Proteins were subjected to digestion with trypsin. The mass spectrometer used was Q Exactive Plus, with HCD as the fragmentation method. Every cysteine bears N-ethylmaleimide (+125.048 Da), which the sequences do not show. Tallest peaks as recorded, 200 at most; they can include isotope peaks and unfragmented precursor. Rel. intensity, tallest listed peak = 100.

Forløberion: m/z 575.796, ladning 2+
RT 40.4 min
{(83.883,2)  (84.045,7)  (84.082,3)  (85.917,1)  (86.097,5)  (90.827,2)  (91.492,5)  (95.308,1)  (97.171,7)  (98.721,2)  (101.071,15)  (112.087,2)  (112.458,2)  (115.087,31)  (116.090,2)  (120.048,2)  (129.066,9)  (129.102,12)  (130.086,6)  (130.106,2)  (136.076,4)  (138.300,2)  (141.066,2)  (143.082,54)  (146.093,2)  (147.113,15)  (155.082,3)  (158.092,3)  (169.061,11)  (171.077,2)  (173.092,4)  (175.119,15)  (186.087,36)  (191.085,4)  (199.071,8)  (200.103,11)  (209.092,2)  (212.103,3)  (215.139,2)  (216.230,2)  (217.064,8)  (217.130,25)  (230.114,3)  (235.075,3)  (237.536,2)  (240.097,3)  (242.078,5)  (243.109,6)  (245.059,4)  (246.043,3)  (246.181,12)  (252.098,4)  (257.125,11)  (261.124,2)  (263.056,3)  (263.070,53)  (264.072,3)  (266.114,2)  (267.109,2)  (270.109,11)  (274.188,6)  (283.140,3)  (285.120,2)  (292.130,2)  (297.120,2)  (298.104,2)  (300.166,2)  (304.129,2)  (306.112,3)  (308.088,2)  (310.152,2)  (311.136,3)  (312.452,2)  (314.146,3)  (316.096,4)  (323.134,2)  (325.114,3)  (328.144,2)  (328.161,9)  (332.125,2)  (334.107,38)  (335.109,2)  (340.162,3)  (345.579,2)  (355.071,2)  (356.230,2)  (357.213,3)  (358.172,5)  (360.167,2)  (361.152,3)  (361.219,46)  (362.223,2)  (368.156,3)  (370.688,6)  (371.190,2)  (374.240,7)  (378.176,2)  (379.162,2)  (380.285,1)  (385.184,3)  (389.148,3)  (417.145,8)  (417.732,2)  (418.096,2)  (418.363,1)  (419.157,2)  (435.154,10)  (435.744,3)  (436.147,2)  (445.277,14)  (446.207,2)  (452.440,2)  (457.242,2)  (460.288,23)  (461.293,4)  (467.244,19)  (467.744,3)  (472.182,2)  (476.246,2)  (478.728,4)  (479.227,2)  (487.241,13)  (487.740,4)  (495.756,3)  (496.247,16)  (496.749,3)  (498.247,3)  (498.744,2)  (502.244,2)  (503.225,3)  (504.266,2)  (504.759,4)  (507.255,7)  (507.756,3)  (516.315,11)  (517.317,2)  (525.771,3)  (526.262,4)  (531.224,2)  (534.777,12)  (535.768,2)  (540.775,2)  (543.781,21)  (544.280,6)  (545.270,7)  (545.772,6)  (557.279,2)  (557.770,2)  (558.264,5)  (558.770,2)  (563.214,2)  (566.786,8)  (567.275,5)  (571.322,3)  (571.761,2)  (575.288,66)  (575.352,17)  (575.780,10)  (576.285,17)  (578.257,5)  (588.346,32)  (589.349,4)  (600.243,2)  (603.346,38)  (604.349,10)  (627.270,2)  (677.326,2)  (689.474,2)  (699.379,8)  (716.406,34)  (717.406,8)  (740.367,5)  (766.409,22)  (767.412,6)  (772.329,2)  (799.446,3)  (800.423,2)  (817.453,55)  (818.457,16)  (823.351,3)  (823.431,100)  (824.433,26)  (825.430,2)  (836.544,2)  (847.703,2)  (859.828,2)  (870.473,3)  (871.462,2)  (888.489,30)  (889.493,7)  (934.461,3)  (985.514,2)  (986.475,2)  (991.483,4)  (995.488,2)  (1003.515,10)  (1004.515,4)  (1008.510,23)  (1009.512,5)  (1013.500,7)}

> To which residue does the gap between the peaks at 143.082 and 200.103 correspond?
The residue matching the gap of 57.021 is glycine (G), residue mass 57.021.

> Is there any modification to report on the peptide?
No modifications to list.

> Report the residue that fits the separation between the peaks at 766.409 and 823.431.
The spacing of 57.022 matches glycine (G), whose residue mass is 57.021.

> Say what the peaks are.
- y1+ +K, 147.113
- y2+ +V, 246.181
- y3+ +Q, 374.240
- y4+ +A, 445.277
- y5+ +A, 516.315
- y6+ +S, 603.346
- y7+ +Y, 766.409
- y8+ +G, 823.431
- y9++ +Q, 476.246
- y10+ +G, 1008.510
- y10++, 504.759
- b2+ +AA, 143.082
- b3+ +G, 200.103
- b4+ +Q, 328.161
- b5+ +G, 385.184
- y1-H2O+, 129.102
- y1-NH3+, 130.086
- y3-H2O+, 356.230
- y3-NH3+, 357.213
- y9-NH3+, 934.461
- y9-H2O++, 467.244
- y10-NH3+, 991.483
- y10-H2O++, 495.756
- y10-NH3++, 496.247
- b4-H2O+, 310.152
- b4-NH3+, 311.136
- b5-NH3+, 368.156
- b6-NH3+, 531.224
- b11-H2O+, 986.475
- a2+, 115.087
- a4+, 300.166
- prec-H2O++, 566.786
- int. SAA-H2O, 212.103
- int. SAA, 230.114
- int. GQG, 243.109
- int. AGQ, 257.125
- int. AGQG, 314.146
- int. SAAQ, 358.172
- int. GYSA, 379.162
- imm Q-NH3, 84.045
- imm K-NH3, 84.082
- imm Q, 101.071
- imm Y, 136.076
- a2+ M+1, 116.090
- y1-H2O+ M+1, 130.106
- y9-H2O++ M+1, 467.744
- y10-NH3++ M+1, 496.749
- y5+ M+1, 517.317
- y6+ M+1, 604.349
- y7+ M+1, 767.412
- y8+ M+1, 824.433
- y8+ M+2, 825.430
- y10+ M+1, 1009.512

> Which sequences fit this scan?
AAGQGYSAAQVK, 0.99
Likely also present: M(+15.99)DATQQVSVR (2+, m/z 575.78): y1+ 175.119, b2+ 263.070, y2+ 274.188, b3+ 334.107, y3+ 361.219, b4+ 435.154, y4+ 460.288, b5+ 563.214, y5+ 588.346, y6+ 716.406, y7+ 817.453, y8+ 888.489, y9+ 1003.515